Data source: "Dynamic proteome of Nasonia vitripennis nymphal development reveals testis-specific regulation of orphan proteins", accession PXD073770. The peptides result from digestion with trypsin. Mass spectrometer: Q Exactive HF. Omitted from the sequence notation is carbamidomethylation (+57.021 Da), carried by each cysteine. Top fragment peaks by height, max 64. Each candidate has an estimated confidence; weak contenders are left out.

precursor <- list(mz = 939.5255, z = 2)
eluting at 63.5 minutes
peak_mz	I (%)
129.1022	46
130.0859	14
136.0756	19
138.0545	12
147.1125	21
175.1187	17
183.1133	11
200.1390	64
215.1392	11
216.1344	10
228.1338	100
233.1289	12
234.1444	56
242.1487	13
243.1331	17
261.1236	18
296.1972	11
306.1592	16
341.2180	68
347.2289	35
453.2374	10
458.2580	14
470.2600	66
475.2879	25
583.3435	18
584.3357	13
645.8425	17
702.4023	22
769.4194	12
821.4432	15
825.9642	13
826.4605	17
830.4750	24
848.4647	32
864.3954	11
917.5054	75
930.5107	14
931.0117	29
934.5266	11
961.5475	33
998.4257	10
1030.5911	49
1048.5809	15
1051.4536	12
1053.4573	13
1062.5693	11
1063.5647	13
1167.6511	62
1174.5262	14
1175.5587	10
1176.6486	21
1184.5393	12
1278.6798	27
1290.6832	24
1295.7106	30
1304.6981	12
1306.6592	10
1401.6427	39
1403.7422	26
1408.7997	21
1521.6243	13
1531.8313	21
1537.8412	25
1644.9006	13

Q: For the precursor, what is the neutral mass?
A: The calculation (m/z − 1.00728) × 2 returns 1877.036 Da.

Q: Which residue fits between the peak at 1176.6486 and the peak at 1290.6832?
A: It works out to 114.0346, which fits asparagine (N) (residue mass 114.0429).

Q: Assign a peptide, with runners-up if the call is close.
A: NLIEIQHLSGANIQISK
Estimated confidence: very high, 99%
Alternatives: none

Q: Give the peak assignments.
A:
129.1022,y1-H2O
130.0859,y1-NH3
147.1125,y1
200.1390,a2
215.1392,int(IE-CO)
216.1344,y2-H2O
228.1338,b2
234.1444,y2
242.1487,int(IQ)
243.1331,int(IE)
341.2180,b3
347.2289,y3
453.2374,b4-NH3
458.2580,y4-NH3
470.2600,b4
475.2879,y4
583.3435,b5
584.3357,y11++
645.8425,b12++
769.4194,y14++
825.9642,y15++
826.4605,y15++ 13C
830.4750,y8
848.4647,b7
917.5054,y9
930.5107,prec-H2O++
931.0117,prec-NH3++
961.5475,b8
1030.5911,y10
1048.5809,b9
1167.6511,y11
1176.6486,b11
1278.6798,y12-NH3
1290.6832,b12
1295.7106,y12
1408.7997,y13
1531.8313,b14
1537.8412,y14
1644.9006,b15